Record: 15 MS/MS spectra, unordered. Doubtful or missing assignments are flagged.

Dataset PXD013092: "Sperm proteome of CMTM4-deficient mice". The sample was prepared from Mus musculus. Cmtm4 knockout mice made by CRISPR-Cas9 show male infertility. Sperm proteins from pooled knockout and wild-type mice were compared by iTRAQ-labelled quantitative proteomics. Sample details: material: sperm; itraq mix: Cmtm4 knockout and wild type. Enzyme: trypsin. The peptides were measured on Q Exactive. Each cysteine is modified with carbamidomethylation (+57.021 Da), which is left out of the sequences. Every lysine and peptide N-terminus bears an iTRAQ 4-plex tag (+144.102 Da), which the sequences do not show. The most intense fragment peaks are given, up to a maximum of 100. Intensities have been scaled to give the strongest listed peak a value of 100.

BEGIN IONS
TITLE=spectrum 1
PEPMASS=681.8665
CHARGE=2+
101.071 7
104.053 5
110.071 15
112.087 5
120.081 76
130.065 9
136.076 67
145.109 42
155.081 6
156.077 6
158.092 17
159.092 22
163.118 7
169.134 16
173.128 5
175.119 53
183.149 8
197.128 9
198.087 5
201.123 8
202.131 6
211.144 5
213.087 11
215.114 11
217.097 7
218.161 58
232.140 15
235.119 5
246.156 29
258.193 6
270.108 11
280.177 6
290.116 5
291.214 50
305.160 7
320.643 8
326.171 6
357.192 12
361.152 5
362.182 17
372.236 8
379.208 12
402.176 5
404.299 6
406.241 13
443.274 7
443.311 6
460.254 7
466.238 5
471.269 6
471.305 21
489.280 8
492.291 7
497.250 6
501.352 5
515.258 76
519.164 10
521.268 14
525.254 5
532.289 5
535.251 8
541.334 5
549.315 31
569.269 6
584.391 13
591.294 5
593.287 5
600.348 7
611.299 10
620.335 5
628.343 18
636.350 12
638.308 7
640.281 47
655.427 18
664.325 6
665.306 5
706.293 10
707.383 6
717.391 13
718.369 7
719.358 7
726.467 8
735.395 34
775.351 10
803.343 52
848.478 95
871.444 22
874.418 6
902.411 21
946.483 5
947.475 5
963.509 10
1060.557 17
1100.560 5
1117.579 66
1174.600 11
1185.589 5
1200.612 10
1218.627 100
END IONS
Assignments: none
Rank 1: no peptide assigned

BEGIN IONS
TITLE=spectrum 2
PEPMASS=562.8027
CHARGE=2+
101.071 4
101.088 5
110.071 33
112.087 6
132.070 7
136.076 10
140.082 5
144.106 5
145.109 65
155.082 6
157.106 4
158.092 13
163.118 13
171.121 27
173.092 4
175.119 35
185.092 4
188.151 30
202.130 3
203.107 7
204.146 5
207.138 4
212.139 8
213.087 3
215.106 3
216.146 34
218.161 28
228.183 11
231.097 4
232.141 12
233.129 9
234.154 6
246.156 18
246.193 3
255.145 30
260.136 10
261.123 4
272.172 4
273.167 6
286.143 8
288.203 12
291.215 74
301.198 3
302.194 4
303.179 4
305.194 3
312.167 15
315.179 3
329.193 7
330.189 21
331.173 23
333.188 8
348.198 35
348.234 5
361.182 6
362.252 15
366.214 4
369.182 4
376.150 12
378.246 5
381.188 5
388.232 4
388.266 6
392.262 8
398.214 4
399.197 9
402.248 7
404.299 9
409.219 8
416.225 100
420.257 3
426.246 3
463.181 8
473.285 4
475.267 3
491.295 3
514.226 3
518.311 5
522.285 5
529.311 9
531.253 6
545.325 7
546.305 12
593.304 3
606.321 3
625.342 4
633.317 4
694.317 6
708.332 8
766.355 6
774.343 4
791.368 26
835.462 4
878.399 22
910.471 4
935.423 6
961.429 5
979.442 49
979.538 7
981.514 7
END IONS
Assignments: none
Rank 1: unassigned

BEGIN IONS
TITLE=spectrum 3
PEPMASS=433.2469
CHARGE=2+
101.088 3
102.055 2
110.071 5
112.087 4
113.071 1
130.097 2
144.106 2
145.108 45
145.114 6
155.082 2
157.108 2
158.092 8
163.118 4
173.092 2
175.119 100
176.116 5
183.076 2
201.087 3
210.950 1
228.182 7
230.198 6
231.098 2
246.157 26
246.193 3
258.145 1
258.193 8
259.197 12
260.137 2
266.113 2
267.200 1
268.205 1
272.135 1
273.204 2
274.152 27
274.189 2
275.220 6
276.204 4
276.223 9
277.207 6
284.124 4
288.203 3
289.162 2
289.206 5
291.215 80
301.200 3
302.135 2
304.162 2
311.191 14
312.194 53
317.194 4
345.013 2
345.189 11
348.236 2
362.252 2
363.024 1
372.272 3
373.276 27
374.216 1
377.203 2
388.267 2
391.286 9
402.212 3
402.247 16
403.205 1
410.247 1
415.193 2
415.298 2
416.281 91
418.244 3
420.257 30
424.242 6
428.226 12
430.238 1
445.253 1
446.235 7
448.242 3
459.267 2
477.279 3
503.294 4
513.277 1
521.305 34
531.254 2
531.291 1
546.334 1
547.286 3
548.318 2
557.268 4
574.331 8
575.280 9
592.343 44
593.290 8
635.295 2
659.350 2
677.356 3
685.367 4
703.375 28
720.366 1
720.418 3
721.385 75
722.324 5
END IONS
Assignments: none
Rank 1: unassigned

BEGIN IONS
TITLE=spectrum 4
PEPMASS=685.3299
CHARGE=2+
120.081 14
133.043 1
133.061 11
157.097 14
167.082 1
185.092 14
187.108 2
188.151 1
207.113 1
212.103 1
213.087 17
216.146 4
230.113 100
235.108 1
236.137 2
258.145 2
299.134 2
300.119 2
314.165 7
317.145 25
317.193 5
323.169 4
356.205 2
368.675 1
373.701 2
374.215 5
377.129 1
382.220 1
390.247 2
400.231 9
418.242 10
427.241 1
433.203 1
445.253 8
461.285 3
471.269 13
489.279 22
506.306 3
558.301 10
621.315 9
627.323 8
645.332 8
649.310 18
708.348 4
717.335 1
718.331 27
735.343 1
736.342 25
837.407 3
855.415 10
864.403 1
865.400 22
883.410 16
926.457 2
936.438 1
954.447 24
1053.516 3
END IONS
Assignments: none
Rank 1: no confident match

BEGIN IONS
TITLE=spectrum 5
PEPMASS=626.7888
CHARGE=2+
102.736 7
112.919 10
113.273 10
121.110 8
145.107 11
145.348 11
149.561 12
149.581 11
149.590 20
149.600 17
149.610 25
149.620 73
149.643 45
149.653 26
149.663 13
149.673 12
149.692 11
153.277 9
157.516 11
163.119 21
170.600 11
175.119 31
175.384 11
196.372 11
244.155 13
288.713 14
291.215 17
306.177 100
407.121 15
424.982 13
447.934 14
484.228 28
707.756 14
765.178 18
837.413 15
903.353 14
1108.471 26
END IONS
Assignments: none
Rank 1: no peptide assigned

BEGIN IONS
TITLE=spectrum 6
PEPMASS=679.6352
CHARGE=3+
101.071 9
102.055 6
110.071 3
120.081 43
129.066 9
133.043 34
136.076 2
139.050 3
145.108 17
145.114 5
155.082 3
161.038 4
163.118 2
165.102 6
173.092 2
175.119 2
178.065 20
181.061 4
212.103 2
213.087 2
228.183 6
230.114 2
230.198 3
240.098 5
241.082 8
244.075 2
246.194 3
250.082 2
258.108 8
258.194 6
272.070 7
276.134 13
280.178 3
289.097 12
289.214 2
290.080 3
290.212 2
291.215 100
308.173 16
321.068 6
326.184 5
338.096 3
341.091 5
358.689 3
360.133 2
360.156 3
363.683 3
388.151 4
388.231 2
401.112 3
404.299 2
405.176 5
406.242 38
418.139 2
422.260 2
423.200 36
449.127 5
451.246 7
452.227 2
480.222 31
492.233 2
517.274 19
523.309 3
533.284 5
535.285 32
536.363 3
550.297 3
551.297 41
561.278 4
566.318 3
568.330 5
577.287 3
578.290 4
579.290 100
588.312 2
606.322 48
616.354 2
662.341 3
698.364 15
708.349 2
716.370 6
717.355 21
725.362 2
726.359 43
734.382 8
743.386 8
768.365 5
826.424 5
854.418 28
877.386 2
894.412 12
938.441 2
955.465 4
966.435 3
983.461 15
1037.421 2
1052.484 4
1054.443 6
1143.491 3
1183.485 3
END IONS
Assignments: none
Rank 1: unassigned

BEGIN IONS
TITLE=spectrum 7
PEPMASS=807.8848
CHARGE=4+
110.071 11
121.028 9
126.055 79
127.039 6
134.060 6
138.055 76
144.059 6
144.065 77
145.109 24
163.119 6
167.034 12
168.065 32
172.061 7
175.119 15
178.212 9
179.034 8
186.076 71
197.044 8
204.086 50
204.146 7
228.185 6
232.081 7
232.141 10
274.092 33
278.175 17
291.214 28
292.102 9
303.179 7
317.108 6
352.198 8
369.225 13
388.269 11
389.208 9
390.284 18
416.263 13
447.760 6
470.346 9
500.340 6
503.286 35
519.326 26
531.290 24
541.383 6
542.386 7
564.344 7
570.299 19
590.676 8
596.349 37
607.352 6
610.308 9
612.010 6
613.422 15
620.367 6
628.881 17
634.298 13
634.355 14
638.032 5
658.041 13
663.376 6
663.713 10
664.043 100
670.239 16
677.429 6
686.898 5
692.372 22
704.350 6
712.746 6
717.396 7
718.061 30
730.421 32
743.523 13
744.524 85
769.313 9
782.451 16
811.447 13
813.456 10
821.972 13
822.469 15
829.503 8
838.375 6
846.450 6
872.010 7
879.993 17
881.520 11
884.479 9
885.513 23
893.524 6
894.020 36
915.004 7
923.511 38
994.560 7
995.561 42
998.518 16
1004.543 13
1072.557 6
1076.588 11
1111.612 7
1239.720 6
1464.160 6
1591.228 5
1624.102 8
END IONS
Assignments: none
Rank 1: no peptide assigned

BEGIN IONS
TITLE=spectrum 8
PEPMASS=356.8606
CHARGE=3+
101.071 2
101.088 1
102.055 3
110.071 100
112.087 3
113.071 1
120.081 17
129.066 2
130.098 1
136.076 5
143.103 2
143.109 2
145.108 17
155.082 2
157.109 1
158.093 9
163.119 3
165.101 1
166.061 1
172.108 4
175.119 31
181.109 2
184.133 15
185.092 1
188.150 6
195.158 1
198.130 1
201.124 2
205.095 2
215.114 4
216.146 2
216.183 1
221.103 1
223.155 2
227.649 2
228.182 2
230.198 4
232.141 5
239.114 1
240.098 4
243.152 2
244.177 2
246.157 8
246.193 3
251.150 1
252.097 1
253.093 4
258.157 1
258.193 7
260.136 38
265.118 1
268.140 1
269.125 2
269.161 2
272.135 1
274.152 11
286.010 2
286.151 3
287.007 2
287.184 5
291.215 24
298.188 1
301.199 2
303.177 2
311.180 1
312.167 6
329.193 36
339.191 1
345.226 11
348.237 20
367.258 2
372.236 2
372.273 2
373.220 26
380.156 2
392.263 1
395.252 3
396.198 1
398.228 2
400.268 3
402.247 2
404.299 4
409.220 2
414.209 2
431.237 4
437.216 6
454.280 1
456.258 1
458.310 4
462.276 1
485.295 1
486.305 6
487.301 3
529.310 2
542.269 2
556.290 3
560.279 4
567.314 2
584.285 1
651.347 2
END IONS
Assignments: none
Rank 1: not identified

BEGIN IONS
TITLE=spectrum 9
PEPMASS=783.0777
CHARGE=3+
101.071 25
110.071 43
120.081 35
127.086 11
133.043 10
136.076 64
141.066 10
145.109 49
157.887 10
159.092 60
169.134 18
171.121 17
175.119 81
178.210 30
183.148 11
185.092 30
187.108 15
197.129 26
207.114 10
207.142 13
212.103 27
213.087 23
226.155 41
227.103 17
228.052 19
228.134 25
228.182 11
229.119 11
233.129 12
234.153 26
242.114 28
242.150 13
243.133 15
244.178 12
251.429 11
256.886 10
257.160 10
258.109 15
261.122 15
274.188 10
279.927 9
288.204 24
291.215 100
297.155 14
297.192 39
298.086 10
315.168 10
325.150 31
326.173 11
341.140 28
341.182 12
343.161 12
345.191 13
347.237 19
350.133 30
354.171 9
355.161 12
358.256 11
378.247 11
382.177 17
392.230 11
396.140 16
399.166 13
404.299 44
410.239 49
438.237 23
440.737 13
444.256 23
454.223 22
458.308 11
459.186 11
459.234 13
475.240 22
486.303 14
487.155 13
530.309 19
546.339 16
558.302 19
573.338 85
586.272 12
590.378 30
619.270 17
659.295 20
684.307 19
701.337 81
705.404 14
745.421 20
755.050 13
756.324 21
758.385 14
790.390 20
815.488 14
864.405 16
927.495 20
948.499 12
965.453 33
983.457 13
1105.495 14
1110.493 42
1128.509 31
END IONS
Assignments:
imm. Q 101.071
imm. C(cam) 133.043
whole tag 145.109
imm. W 159.092
b1 244.178
y1-NH3 274.188
y1 291.215
y2 404.299
b3 458.308
b4 573.338
y3 590.378
y4 705.404
b7 927.495
Rank 1: VITDPEQLQTCNVDWLK (probable, 90%)
Calculated mass: 2346.2133 Da
Error: -0.9 ppm
Protein match: D-2-hydroxyglutarate dehydrogenase, mitochondrial (D2hgdh, Q8CIM3)
Position in protein: 92-108

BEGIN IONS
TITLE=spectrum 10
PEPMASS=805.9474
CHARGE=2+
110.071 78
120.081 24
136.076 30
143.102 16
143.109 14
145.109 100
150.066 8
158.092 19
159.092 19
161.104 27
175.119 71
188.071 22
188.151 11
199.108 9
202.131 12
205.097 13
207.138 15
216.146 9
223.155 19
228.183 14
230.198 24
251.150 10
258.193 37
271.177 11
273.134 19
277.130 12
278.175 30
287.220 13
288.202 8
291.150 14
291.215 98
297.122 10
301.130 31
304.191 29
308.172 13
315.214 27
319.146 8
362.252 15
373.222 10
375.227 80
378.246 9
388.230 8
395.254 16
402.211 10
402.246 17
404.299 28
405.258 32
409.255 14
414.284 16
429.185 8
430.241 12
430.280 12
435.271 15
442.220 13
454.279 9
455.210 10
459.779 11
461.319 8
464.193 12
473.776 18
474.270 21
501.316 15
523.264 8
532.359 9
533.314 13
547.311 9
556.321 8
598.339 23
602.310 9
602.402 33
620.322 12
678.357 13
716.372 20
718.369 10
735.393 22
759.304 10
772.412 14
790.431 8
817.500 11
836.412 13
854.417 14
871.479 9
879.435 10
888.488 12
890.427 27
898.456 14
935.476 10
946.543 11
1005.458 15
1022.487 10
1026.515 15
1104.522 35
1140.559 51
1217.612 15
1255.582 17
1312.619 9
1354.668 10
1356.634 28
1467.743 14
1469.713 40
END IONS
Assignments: none
Rank 1: no confident match

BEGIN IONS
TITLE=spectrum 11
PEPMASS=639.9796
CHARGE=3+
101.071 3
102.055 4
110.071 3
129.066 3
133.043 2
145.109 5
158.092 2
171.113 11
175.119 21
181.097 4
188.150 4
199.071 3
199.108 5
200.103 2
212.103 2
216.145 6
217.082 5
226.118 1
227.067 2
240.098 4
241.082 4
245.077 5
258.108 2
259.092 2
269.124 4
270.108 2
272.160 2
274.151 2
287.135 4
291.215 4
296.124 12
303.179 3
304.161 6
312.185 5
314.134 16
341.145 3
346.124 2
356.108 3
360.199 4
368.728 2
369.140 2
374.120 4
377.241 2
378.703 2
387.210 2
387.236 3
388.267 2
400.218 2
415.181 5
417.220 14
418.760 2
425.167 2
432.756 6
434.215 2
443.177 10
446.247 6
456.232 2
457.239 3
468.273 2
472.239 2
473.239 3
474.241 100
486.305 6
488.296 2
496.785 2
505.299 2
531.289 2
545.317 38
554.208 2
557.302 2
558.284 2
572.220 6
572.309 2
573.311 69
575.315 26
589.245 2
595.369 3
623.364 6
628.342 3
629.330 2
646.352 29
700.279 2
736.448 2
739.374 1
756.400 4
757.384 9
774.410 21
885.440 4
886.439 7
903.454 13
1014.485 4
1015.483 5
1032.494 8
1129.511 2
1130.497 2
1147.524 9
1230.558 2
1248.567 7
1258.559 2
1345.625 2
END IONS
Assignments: none
Rank 1: unidentified

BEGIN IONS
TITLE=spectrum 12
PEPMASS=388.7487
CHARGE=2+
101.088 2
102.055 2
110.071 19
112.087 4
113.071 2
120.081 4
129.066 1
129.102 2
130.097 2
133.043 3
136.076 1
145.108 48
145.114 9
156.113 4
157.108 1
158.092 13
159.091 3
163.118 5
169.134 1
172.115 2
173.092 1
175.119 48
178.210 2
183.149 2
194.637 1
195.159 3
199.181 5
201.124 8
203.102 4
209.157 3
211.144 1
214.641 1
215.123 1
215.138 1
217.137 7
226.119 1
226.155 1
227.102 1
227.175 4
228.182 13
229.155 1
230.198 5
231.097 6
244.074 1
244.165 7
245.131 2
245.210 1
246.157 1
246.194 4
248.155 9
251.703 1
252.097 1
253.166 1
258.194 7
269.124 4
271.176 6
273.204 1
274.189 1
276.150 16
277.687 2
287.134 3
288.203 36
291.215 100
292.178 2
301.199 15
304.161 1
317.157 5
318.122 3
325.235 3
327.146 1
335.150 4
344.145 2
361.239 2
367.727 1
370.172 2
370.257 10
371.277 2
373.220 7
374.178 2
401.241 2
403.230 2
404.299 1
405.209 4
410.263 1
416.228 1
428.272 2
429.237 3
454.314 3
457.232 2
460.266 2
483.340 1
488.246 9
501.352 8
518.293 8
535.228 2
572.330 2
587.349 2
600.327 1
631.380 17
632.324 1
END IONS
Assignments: none
Rank 1: no reliable match

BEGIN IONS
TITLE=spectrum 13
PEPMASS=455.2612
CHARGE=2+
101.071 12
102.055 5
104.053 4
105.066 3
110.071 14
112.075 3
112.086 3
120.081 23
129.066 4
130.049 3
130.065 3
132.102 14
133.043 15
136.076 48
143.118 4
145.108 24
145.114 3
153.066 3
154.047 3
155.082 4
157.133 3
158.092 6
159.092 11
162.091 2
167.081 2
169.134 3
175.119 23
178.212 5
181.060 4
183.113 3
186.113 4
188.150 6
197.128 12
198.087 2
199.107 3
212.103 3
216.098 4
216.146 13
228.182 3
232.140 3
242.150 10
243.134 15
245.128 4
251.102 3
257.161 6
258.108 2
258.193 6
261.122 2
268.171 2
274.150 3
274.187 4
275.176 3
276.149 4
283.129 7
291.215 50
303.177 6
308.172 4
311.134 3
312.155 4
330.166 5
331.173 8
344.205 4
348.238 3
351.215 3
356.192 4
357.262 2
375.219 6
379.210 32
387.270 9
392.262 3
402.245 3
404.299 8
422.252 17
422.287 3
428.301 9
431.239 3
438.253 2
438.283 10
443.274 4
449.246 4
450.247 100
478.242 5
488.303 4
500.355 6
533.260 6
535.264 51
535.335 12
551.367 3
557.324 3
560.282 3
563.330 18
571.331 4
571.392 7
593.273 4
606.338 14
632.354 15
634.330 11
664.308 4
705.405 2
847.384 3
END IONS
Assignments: none
Rank 1: no peptide assigned

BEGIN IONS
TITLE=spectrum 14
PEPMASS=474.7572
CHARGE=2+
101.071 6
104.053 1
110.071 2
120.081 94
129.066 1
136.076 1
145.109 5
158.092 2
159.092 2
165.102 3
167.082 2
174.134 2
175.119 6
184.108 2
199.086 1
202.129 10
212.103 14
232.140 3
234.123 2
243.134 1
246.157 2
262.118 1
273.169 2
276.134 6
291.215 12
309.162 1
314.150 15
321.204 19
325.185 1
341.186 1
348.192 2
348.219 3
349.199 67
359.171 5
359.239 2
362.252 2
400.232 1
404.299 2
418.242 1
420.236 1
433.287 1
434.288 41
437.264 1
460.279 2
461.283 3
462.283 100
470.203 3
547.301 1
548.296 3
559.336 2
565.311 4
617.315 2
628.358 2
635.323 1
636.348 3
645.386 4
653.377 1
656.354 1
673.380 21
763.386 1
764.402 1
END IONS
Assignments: none
Rank 1: none found

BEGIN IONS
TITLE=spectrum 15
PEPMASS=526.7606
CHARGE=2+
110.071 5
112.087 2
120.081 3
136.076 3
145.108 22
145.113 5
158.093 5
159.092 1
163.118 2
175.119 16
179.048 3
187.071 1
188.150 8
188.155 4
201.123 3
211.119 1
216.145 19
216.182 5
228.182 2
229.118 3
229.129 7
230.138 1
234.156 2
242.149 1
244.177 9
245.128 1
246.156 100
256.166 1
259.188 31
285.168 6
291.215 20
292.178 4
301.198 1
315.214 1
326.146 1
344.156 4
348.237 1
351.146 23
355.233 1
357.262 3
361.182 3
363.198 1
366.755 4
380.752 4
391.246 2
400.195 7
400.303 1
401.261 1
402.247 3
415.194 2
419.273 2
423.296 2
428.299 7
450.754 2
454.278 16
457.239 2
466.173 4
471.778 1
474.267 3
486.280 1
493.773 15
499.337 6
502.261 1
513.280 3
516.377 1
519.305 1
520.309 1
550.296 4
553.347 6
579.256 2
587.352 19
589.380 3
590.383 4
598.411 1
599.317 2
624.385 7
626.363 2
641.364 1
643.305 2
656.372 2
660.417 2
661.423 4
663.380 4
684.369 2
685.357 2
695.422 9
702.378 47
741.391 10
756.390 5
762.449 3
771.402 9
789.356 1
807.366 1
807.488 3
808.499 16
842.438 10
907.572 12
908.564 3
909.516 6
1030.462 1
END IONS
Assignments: none
Rank 1: none found